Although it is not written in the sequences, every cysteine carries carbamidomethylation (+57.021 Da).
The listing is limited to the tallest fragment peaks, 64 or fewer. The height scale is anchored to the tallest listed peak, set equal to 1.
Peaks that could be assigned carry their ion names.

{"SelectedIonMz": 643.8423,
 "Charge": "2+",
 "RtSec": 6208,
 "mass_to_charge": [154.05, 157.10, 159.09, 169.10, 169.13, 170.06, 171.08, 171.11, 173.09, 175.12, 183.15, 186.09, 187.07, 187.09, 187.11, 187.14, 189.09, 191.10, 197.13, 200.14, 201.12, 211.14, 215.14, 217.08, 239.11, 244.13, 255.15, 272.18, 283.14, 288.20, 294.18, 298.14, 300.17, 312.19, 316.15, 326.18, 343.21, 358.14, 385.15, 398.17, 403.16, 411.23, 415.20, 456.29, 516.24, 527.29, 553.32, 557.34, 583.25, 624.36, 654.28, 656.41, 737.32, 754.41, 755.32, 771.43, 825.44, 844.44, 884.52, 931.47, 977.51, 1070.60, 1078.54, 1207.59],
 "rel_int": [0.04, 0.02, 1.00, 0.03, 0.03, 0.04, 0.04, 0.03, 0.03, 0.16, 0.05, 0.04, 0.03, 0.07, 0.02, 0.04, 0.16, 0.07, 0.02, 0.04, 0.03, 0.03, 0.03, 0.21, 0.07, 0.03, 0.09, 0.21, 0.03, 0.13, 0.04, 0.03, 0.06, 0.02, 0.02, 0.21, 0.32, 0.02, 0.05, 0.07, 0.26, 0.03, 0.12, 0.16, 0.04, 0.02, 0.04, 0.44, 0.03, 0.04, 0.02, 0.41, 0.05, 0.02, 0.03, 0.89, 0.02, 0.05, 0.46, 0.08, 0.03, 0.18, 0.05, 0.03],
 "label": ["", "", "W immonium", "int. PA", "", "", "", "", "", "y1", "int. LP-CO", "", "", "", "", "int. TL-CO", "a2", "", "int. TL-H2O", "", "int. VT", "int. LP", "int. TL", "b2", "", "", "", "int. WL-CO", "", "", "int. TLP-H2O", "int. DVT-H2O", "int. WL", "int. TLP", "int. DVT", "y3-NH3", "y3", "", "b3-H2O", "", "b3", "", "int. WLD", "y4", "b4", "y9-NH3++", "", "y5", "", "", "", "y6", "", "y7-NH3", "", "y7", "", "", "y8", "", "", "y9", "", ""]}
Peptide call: SEWLDVTLPAR
Est. probability: 0.99
Alternatives: none in contention
Modified residues: none
Mass error: +2.6 ppm
Intensity explained: 80%
Bond coverage: 8 of 10
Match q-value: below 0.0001
Protein: Phenylalanine--tRNA ligase alpha subunit (pheS, Q5LMG9)
Protein's organism: Ruegeria pomeroyi
Measured neutral mass: 1285.670 Da
Another precursor seems to contribute: THTQDATPLTLGQEFSGYAHQIR, charge 4, m/z 643.57; its peaks: b2 = 239.11, y2 = 288.20, y4 = 553.32, b5 = 583.25, y5 = 624.36, b6 = 654.28, y7 = 844.44, y8 = 931.47, y9 = 1078.54, y10 = 1207.59

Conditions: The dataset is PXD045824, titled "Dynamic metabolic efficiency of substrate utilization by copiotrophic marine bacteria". The study covers Alteromonas macleodii and Ruegeria pomeroyi DSS-3. Experimental condition: strain: DSS-3; material: cells; medium: acetate. Cleaved with trypsin. Recorded on Orbitrap Fusion.